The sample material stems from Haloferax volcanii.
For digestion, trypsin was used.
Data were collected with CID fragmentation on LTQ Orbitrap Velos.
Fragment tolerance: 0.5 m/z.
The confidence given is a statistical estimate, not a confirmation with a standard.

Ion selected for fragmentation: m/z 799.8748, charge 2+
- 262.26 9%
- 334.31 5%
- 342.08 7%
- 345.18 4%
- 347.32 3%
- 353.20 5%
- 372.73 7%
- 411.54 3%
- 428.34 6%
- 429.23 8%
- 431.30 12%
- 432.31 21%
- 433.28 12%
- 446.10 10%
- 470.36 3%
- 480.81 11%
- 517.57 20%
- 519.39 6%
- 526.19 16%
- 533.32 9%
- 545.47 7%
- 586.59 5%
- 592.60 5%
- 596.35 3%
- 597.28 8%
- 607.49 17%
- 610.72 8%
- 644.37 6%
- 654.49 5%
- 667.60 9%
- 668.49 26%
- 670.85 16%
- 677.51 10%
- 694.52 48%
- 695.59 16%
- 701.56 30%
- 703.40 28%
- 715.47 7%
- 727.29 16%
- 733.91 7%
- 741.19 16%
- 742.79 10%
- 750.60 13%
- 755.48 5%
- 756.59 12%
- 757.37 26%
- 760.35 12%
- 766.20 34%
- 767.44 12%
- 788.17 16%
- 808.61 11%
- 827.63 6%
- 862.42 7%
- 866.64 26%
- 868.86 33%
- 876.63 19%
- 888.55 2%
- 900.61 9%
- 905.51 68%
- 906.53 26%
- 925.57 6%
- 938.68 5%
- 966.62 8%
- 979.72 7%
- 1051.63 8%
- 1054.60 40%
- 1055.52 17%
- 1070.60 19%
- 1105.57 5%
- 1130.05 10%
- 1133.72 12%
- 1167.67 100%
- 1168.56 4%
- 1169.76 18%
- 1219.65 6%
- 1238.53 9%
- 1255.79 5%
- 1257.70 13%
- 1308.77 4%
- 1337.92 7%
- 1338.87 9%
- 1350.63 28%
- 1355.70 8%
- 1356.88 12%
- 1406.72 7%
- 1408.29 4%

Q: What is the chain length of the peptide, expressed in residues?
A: Peptide length = 15 residues.

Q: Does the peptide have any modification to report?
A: No.

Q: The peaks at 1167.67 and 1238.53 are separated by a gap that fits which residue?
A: The observed gap, 70.86, agrees with the residue mass of alanine (A), 71.04.

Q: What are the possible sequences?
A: SRTAESTGDFDAVSR
How sure: near certain, 99%

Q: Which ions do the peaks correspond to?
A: 262.26: y2; 432.31: y4; 694.52: y6; 866.64: y8; 1054.60: y10; 592.60: y11^2; 1355.70: y13; 756.59: y14^2; 345.18: b3; 545.47: b5; 905.51: b9; 1167.67: b11; 1238.53: b12; 677.51: y6-NH3; 715.47: b7-H2O; 888.55: b9-NH3; 1406.72: b14-H2O; 695.59: y6 13C; 906.53: b9 13C; 1055.52: y10 13C; 1168.56: b11 13C

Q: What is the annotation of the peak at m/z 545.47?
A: The peak at m/z 545.47 is b5: the first 5 residues (SRTAE), charge 1+.

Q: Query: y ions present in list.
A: y2, y4, y6, y8, y10, y11, y13 and y14.

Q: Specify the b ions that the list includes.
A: b3, b5, b9, b11 and b12.